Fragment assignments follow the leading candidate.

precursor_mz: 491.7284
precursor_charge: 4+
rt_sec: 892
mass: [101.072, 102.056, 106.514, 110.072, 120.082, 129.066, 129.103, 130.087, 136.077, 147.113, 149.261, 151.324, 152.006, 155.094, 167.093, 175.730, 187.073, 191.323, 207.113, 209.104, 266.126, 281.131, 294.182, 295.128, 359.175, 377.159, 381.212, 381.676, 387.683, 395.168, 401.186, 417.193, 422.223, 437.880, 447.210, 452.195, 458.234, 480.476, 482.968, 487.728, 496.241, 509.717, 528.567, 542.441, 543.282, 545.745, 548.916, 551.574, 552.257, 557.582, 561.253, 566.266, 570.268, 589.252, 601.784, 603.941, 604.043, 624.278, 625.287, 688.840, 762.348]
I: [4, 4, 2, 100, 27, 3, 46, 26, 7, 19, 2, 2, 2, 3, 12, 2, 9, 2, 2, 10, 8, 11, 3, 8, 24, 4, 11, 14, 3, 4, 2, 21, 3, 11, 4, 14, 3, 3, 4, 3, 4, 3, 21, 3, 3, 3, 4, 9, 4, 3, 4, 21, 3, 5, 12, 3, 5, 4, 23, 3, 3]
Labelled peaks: 147.113 y1 +K; 294.182 y2 +F; 381.212 y3 +S; 496.241 y4 +D; 625.287 y5 +E; 762.348 y6 +H; 381.676 y6 2+; 417.193 y7 2+ +A; 624.278 y11 2+; 266.126 b2 +HQ; 395.168 b3 +E; 589.252 b4 +H[Carbamidomethyl]; 295.128 b4 2+; 359.175 b5 2+ +K; 387.683 b6 2+ +G; 566.266 b9 2+ +EID; 601.784 b10 2+ +A; 447.210 b11 3+ +H; 528.567 b13 3+ +ED; 557.582 b14 3+ +S; 129.103 y1-H2O; 130.087 y1-NH3; 377.159 b3-H2O; 561.253 a4; 187.073 GE internal; 209.104 AH internal; 101.072 imm Q; 102.056 imm E; 110.072 imm H; 120.082 imm F
Putative IDs: {"HQEH[Carbamidomethyl]KGEIDAHEDSFK": "70%"}

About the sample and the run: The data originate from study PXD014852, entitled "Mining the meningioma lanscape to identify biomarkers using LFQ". Organism(s): Homo sapiens. Experimental condition: material: brain tumor tissue; clinical group: meningioma. Digestion was done with trypsin. Recorded with HCD fragmentation (instrument: Q Exactive).